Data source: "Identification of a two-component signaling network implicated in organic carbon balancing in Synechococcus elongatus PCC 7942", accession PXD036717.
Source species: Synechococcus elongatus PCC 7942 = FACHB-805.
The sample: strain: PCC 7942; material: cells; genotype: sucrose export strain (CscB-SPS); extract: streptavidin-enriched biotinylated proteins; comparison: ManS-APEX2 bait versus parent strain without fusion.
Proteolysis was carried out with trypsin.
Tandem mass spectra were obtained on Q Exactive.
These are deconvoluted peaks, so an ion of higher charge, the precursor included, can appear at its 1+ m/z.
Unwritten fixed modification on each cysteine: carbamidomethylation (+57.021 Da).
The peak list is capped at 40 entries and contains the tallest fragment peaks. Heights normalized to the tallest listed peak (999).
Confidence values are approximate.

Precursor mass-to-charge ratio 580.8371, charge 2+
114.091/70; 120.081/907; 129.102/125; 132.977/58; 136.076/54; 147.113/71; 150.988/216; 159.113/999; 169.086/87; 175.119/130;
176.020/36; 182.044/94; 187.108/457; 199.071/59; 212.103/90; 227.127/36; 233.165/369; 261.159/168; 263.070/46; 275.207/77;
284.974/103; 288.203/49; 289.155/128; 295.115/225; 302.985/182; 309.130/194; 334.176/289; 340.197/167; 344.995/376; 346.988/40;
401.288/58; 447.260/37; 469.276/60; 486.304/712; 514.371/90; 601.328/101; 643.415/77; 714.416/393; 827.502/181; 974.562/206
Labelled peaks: 147.113 is y1 +K; 275.207 is y2 +K; 486.304 is y4 +PN; 601.328 is y5 +D; 714.416 is y6 +I; 827.502 is y7 +I; 974.562 is y8 +F; 187.108 is b2 +SV; 334.176 is b3 +F; 447.260 is b4 +I; 129.102 is y1-H2O; 469.276 is y4-NH3; 159.113 is a2; 212.103 is internal PN; 233.165 is internal FI-CO; 261.159 is internal FI; 340.197 is internal PNK; 120.081 is Imm-F
Proposed sequence: SVFIIDPNKK (prob. 0.99)
Mods: none; Chemical formula: C54H89N13O15; Precursor mass error: -0.4 ppm; Share of listed intensity explained: 69%; Bond coverage: 7 of 9; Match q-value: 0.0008